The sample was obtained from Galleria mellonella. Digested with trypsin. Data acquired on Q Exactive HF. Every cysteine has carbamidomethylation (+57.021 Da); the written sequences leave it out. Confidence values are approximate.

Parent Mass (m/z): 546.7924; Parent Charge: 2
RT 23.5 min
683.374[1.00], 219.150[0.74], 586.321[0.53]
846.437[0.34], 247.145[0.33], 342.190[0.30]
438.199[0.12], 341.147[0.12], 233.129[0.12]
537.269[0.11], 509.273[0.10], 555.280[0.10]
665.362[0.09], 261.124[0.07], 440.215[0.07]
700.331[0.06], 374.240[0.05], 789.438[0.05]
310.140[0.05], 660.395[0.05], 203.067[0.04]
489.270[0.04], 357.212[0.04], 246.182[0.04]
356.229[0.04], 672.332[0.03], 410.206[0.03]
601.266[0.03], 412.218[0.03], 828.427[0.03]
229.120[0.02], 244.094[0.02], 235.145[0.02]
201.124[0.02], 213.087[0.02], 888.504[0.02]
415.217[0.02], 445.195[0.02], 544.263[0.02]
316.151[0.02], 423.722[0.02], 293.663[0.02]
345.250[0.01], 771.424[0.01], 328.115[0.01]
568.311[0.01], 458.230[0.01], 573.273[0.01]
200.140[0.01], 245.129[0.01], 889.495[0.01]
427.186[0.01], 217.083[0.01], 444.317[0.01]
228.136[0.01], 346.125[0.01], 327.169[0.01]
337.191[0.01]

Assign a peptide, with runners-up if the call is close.
FVYPPDQVK, 0.99

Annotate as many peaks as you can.
200.140 [internal QV-CO]; 213.087 [internal PD]; 219.150 [a2]; 228.136 [internal QV]; 233.129 [internal YP-CO]; 244.094 [internal DQ]; 246.182 [y2]; 247.145 [b2]; 261.124 [internal YP]; 293.663 [y5++]; 310.140 [internal PPD]; 341.147 [internal PDQ]; 342.190 [y6++]; 356.229 [y3-H2O]; 357.212 [y3-NH3]; 374.240 [y3]; 410.206 [b3]; 423.722 [y7++]; 438.199 [internal PPDQ]; 440.215 [internal PDQV]; 489.270 [y4]; 537.269 [internal PPDQV]; 568.311 [y5-H2O]; 586.321 [y5]; 665.362 [y6-H2O]; 683.374 [y6]; 828.427 [y7-H2O]; 846.437 [y7]
Probable co-eluting peptide: SDVESEVVVK, charge 2, m/z 545.79; its peaks: 203.067 [b2]; 345.250 [y3]; 444.317 [y4]; 660.395 [y6]; 789.438 [y7]; 888.504 [y8]